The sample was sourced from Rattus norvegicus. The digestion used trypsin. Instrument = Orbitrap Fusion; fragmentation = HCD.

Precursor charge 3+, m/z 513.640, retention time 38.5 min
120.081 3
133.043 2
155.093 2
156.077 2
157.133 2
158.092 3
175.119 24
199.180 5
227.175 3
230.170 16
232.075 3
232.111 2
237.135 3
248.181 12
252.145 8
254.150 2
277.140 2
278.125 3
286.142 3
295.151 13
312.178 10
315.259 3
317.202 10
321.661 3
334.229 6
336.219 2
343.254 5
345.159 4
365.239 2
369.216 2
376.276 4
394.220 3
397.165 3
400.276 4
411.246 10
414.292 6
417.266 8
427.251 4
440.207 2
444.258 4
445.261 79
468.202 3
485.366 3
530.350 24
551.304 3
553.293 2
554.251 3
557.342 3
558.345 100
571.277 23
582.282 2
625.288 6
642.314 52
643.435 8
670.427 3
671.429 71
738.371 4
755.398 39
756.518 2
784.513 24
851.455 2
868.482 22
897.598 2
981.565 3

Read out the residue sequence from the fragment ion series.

A neutral mass of 1537.898 Da follows from the precursor at m/z 513.640 with charge 3+.

The y series is read from the C-terminus and starts from water plus a proton (19.018):
y1 175.119: +156.101 = R
y2 312.178: +137.059 = H
y3 411.246: +99.068 = V
y4 571.277: +160.031 = C(+57.02)
y5 642.314: +71.037 = A
y6 755.398: +113.084 = L/I
y7 868.482: +113.084 = L/I
y8 981.565: +113.083 = L/I
End of the y ladder to MH+: 557.34 = residues left unassigned

Here is the b series, read from the N-terminus and starting from a proton (1.007):
b1 317.202: +316.195 = S with the terminal +229.16
b2 445.261: +128.059 = Q
b3 558.345: +113.084 = L/I
b4 671.429: +113.084 = L/I
b5 784.513: +113.084 = L/I
b6 897.598: +113.085 = L/I

Record: peptide (+229.16)-SQLLLLAC(+57.02)VHR, matched; mass 1537.897 Da, calculated. The ladders do not distinguish L from I.

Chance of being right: 0.99
Peak identities:
| m/z | ion |
|---|---|
| 175.12 | y1 |
| 312.18 | y2 |
| 411.25 | y3 |
| 571.28 | y4 |
| 286.14 | y4++ |
| 642.31 | y5 |
| 321.66 | y5++ |
| 755.40 | y6 |
| 868.48 | y7 |
| 981.57 | y8 |
| 317.20 | b1 |
| 445.26 | b2 |
| 558.35 | b3 |
| 671.43 | b4 |
| 784.51 | b5 |
| 897.60 | b6 |
| 158.09 | y1-NH3 |
| 295.15 | y2-NH3 |
| 394.22 | y3-NH3 |
| 554.25 | y4-NH3 |
| 625.29 | y5-NH3 |
| 738.37 | y6-NH3 |
| 851.46 | y7-NH3 |
| 427.25 | b2-H2O |
| 417.27 | a2 |
| 530.35 | a3 |
| 643.44 | a4 |
| 756.52 | a5 |
| 199.18 | int LL-CO |
| 227.18 | int LL |
| 232.08 | int AC(+57.02) |
| 237.14 | int VH |
| 345.16 | int LAC(+57.02) |
| 397.17 | int C(+57.02)VH |
| 468.20 | int AC(+57.02)VH |
| 133.04 | immonium C(cam) |
| 230.17 | intact tag |